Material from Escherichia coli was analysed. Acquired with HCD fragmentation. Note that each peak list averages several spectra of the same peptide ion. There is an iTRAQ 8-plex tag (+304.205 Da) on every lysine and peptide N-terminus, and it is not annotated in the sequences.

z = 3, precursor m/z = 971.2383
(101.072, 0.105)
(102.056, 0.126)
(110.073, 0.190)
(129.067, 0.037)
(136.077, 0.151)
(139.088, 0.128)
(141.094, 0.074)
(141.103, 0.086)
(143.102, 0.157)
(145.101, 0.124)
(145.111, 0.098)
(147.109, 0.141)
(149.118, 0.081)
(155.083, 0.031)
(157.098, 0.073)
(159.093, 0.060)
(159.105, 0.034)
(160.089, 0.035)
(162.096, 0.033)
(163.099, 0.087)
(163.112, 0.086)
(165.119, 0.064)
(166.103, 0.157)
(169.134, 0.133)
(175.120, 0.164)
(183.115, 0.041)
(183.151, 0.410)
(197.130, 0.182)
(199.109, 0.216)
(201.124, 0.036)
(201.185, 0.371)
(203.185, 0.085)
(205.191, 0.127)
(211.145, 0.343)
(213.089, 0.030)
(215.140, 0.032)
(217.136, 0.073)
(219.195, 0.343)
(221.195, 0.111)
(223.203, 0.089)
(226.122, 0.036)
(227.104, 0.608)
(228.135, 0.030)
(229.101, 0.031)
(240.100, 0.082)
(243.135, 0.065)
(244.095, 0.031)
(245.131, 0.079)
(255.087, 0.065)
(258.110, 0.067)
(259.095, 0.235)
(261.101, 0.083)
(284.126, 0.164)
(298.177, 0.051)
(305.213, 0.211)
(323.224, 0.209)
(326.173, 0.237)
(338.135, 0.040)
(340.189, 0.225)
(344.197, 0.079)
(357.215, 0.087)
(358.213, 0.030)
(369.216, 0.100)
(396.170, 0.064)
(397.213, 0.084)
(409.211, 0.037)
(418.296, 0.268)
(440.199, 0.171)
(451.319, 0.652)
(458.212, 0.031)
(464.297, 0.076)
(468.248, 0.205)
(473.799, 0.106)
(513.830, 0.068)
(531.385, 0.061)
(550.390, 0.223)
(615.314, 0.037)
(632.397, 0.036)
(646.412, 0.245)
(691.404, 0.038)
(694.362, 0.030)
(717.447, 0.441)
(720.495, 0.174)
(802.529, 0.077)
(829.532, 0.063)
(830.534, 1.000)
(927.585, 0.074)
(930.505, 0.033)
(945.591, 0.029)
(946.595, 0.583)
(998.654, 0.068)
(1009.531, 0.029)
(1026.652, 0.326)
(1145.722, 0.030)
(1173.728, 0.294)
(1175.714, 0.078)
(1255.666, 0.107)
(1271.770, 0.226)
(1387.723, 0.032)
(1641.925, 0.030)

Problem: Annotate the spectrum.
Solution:
- 451.319: y1
- 550.390: y2
- 720.495: y4
- 946.595: y6
- 473.799: y6^2
- 1271.770: y9
- 1641.925: y12
- 418.296: b1
- 531.385: b2
- 646.412: b3
- 717.447: b4
- 830.534: b5
- 927.585: b6
- 1026.652: b7
- 1173.728: b8
- 691.404: y10-H2O^2
- 802.529: a5
- 998.654: a7
- 1145.722: a8
- 284.126: internal PEG
- 326.173: internal PEV
- 340.189: internal PIE
- 344.197: internal PVF
- 358.213: internal FPI
- 397.213: internal DALP
- 468.248: internal PIEQ
- 101.072: Q immonium
- 102.056: E immonium
- 305.213: intact tag

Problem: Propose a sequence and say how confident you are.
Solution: LLDALPVFPIEQPEVPEGIVK
Confidence: 99%
Close rivals: none

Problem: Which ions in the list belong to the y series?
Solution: y1, y2, y4, y6, y9 and y12.

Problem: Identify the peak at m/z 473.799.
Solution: What appears at m/z 473.799 is y6^2, namely the last 6 residues (PEGIVK), charge 2+.

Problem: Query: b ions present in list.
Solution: b1, b2, b3, b4, b5, b6, b7 and b8.